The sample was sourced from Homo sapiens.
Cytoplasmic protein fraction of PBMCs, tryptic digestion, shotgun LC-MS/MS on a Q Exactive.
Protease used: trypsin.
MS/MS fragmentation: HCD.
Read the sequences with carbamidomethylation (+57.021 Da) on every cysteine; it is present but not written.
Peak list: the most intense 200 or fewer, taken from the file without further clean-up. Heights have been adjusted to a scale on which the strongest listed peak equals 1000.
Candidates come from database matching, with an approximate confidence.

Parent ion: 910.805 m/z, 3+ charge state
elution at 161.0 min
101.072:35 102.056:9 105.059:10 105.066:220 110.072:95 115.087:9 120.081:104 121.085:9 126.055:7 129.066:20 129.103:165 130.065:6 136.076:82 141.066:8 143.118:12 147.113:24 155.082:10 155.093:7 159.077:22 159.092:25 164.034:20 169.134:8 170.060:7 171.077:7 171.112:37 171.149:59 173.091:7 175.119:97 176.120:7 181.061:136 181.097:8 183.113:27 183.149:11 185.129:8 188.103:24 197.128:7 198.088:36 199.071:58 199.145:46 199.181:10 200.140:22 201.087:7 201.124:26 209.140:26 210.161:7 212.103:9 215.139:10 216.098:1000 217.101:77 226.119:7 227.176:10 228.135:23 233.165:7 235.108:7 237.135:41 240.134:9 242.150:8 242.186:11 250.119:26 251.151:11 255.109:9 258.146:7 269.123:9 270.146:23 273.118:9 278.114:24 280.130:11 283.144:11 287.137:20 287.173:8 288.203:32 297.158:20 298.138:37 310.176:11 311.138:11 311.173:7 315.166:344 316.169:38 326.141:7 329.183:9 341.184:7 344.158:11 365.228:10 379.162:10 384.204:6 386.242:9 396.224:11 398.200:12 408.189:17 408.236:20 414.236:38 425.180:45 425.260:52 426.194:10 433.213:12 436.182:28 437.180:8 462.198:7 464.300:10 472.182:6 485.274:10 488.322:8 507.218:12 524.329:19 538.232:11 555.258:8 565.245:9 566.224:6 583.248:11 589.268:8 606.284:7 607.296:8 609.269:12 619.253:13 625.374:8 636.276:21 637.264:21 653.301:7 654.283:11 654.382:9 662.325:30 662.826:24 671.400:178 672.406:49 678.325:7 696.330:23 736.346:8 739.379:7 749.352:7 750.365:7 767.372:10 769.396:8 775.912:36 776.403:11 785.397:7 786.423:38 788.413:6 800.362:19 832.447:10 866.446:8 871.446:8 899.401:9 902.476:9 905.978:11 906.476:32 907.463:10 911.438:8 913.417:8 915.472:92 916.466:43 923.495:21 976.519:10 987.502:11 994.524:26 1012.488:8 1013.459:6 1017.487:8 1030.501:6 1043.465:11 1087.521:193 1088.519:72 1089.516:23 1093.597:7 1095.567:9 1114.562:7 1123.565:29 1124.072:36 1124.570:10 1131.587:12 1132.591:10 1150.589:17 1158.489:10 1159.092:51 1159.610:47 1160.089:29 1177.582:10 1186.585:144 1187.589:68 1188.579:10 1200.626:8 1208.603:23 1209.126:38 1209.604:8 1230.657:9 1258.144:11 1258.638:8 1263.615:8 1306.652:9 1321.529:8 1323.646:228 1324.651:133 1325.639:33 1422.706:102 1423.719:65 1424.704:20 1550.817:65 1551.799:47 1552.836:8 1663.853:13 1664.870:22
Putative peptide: SQVVAGTNYFIKVHVGDEDFVHLR (confidence 0.99)
Modified residues: none | Molecular formula: C124H188N34O36 | Protein match: Cystatin-B (CSTB, P04080) | Protein positions: 45-68 | Protein's organism: Homo sapiens
Peak annotations:
175.12 y1
288.20 y2
425.26 y3
524.33 y4
671.40 y5
786.42 y6
915.47 y7
1030.50 y8
1087.52 y9
1186.59 y10
1323.65 y11
662.33 y11(2+)
1422.71 y12
1550.82 y13
775.91 y13(2+)
832.45 y14(2+)
905.98 y15(2+)
987.50 y16(2+)
1123.57 y19(2+)
1159.09 y20(2+)
1208.60 y21(2+)
1258.14 y22(2+)
216.10 b2
315.17 b3
414.24 b4
485.27 b5
408.24 y3-NH3
654.38 y5-NH3
769.40 y6-NH3
1012.49 y8-H2O
1013.46 y8-NH3
1114.56 y19-H2O(2+)
1150.59 y20-NH3(2+)
198.09 b2-H2O
199.07 b2-NH3
297.16 b3-H2O
298.14 b3-NH3
396.22 b4-H2O
739.38 b8-H2O
188.10 a2
287.17 a3
386.24 a4
129.07 internal AG
141.07 internal GT-H2O
143.12 internal VA-CO
159.08 internal GT
171.11 internal VA
171.15 internal VV-CO
199.15 internal VV
200.14 internal QV-CO
209.14 internal VH-CO
228.14 internal QV
237.14 internal VH
242.19 internal IK
250.12 internal NY-CO
251.15 internal HL
255.11 internal GTN-H2O
273.12 internal GTN
278.11 internal NY
283.14 internal YF-CO
311.14 internal YF
329.18 internal VAGT
344.16 internal AGTN
365.23 internal KVH
379.16 internal TNY
384.20 internal FVH
425.18 internal NYF
436.18 internal GTNY
464.30 internal KVHV
488.32 internal FIKV
101.07 Q immonium
102.06 E immonium
110.07 H immonium
120.08 F immonium
136.08 Y immonium
121.09 F immonium 13C
176.12 y1 13C
217.10 b2 13C
316.17 b3 13C
662.83 y11(2+) 13C
672.41 y5 13C
1088.52 y9 13C
1089.52 y9 13C2
1124.07 y19(2+) 13C
1124.57 y19(2+) 13C2
1187.59 y10 13C
1258.64 y22(2+) 13C
1324.65 y11 13C
1423.72 y12 13C